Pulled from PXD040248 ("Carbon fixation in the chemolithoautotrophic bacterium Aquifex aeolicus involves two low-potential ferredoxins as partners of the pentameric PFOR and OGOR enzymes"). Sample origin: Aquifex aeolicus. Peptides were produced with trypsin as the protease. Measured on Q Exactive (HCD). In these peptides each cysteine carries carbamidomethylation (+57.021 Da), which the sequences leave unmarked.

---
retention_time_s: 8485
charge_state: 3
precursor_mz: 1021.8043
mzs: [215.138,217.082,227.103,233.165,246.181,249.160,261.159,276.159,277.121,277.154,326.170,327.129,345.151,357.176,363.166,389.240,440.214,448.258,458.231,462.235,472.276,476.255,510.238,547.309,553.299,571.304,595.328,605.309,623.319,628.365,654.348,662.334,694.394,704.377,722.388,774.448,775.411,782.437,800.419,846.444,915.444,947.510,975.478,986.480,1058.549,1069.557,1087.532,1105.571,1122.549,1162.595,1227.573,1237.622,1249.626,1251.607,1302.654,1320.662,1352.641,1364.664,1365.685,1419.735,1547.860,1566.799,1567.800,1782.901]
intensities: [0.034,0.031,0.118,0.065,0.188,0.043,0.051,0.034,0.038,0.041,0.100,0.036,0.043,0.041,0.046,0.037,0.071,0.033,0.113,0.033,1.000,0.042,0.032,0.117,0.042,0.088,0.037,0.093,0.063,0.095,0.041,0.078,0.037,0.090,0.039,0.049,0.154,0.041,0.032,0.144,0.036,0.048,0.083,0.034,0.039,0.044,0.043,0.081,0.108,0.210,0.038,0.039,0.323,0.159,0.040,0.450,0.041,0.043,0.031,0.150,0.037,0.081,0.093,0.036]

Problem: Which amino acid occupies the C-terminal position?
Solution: Lysine (K).

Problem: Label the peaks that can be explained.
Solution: y(2) +VK = 246.181, y(4) +PE = 472.276, y(6) +GV = 628.365, y(7) +M[Oxidation] = 775.411, y(8) +A = 846.444, y(9) +E = 975.478, y(10) +F = 1122.549, y(11) +E = 1251.607, y(12) +L = 1364.664, b(3) +IDQ = 357.176, b(4) +T = 458.231, b(5) +L = 571.304, b(7) +TQ = 800.419, b(8) +D = 915.444, b(9) +A = 986.480, b(10) +T = 1087.532, y(8)-CH4SO = 782.437, y(10)-CH4SO = 1058.549, b(4)-H2O = 440.214, b(5)-H2O = 553.299, b(6)-H2O = 654.348, b(12)-H2O = 1227.573, TL internal = 215.138, PE internal = 227.103, YL-CO internal = 249.160, YL internal = 277.154, VPE internal = 326.170

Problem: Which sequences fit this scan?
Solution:
- IDQTLTQDATGTMCYLEFEAM[Oxidation]GVPEVK | 99%

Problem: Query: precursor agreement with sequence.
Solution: Calculation gives m/z 1021.8047, hence an error of -0.4 ppm.

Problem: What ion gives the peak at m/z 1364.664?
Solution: The m/z 1364.664 peak is y(12), meaning the last 12 residues (LEFEAMGVPEVK), charge 1+.

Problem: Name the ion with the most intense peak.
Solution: m/z 472.276, ion y(4), the last 4 residues (PEVK), charge 1+.

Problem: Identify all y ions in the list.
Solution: y2, y4, y6, y7, y8, y9, y10, y11 and y12.